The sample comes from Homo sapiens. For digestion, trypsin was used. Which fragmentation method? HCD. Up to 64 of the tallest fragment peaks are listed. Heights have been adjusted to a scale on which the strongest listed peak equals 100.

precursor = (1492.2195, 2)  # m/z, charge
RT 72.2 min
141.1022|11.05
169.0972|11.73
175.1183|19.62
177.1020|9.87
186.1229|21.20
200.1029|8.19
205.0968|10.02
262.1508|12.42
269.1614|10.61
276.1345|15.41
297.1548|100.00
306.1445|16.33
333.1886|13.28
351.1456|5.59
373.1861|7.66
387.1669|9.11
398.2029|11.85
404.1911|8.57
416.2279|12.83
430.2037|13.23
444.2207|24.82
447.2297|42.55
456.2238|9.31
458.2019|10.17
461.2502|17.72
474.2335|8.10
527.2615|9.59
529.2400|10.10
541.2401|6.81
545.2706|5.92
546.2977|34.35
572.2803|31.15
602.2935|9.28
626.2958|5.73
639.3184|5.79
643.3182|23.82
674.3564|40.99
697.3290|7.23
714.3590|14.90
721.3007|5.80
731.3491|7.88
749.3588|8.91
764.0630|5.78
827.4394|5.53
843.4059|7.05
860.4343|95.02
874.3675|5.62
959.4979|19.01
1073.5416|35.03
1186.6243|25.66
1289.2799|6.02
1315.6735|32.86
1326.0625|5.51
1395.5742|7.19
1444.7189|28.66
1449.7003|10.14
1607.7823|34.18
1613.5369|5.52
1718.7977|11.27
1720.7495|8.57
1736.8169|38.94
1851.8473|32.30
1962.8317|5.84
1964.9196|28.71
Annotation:
175.12 y1 +R
262.15 y2 +S
333.19 y3 +A
447.23 y4 +N
546.30 y5 +V
674.36 y6 +Q
860.43 y7 +W
959.50 y8 +V
1073.54 y9 +N
1186.62 y10 +L
1315.67 y11 +E
1444.72 y12 +E
1607.78 y13 +Y
1736.82 y14 +E
1851.85 y15 +D
1964.92 y16 +L
205.10 b2 +GF
306.14 b3 +T
474.23 b5 +PA
602.29 b6 +Q
749.36 b7 +F
430.20 y4-NH3
843.41 y7-NH3
1718.80 y14-H2O
456.22 b5-H2O
731.35 b7-H2O
177.10 a2
141.10 int. PA-CO
169.10 int. PA
200.10 int. AQ
276.13 int. QF
297.15 int. PAQ
398.20 int. TPAQ
404.19 int. QFQ
444.22 int. PAQF
572.28 int. PAQFQ
643.32 int. PAQFQA
Putative peptide: GFTPAQFQAALDEYEELNVWQVNASR
Conf.: 0.99
PTMs: none; Elemental formula: C134H195N35O43; Theoretical neutral mass: 2982.4148 Da; Error: +3.2 ppm; Share of listed intensity explained: 79%; Cleavages seen: 21 of 25; Protein's organism: Homo sapiens; Measured neutral mass: 2982.424 Da; Order not fixed by the main ion series: G1-F2, P4-A5, Q8-A10